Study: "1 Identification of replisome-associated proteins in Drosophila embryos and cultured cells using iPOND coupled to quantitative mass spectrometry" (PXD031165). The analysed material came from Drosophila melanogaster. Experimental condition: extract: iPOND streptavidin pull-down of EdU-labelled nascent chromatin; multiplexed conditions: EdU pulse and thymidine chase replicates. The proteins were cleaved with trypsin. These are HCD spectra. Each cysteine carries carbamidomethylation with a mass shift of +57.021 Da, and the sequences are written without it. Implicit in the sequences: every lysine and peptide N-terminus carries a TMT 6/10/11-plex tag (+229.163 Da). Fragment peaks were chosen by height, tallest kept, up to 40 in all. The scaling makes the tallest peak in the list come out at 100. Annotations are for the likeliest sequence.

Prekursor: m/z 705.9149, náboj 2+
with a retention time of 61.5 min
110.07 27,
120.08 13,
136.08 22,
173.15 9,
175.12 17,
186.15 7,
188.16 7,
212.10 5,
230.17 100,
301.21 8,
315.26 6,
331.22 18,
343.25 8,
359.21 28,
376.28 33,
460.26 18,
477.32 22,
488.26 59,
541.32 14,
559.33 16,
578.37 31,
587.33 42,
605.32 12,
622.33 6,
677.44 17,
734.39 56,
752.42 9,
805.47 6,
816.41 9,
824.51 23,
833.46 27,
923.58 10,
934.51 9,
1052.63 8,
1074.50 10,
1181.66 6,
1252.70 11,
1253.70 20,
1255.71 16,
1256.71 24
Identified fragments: 376.28 = y1, 477.32 = y2, 578.37 = y3, 677.44 = y4, 824.51 = y5, 923.58 = y6, 1052.63 = y7, 359.21 = b1, 488.26 = b2, 587.33 = b3, 734.39 = b4, 833.46 = b5, 934.51 = b6, 331.22 = a1, 460.26 = a2, 559.33 = a3, 805.47 = a5, 120.08 = F immonium, 230.17 = whole tag
Possible identities: {"EEVFVTTK": "99%"}
Modifications: only the fixed ones | Formula: C59[13C]8H109N11[15N]2O19 | Monoisotopic mass: 1409.8172 Da | Matched intensity: 68% | Cleavages seen: 7 of 7 | Protein match: LD24696p (Ar4, Q7JVH6) | Location: 74-81 | Species: Drosophila melanogaster